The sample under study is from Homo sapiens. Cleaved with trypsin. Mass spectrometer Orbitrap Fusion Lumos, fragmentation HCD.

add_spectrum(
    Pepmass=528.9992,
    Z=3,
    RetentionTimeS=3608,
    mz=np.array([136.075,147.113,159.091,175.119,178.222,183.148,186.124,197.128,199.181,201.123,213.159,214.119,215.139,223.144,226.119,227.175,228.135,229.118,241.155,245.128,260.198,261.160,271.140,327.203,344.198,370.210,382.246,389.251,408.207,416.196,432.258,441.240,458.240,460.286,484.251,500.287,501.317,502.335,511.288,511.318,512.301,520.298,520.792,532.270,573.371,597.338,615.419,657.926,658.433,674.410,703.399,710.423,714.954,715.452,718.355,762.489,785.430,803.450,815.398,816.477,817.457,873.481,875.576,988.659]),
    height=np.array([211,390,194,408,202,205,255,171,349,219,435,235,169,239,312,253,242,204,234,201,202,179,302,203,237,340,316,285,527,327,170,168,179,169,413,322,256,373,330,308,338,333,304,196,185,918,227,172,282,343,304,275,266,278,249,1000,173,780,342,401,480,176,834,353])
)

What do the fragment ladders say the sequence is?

The precursor's neutral mass is 1583.976 Da, given m/z 528.9992 and charge 3+.

y series (read from the C-terminus; start 19.018, water plus a proton):
y1 147.113: +128.095 = K
y3 389.251: +242.138 = perhaps E + L/I, or K + N (order unknown)
y4 502.335: +113.084 = L/I
y5 615.419: +113.084 = L/I
y6 762.489: +147.070 = F
y7 875.576: +113.087 = L/I
y8 988.659: +113.083 = L/I
The gap from the last y ion to the whole peptide (MH+) is 596.32, which corresponds to a stretch that the mass alone does not identify

Reading from the N-terminal end, the b series starts at a proton (1.007):
b2 271.140: +270.133 = perhaps N + R (order unknown)
b3 370.210: +99.070 = V
b4 484.251: +114.041 = N
b5 597.338: +113.087 = L/I
b6 710.423: +113.085 = L/I

Combined: [gap 270.133]VNLLLFLL[gap 242.138]K. These steps give only the mass of each gap. Leu and Ile weigh the same, so both are written L.

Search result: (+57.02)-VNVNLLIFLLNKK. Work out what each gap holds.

(+57.02)-VN weighs 270.133, for the gap of 270.133.
NK weighs 242.138, for the gap of 242.138.
Its calculated mass is 1583.976 Da, and the precursor gives 1583.976.

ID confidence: 0.90
Peak labels:
- y6, 762.489
- b5, 597.338
- y7, 875.576
- b4, 484.251
- y1, 147.113
- y4, 502.335
- y8, 988.659
- b3, 370.210
- b2, 271.140
- y3, 389.251
- y12 2+ iso1, 715.452
- b6, 710.423
- y12 2+, 714.954
- y5, 615.419
- VNL internal, 327.203
- y11 2+, 657.926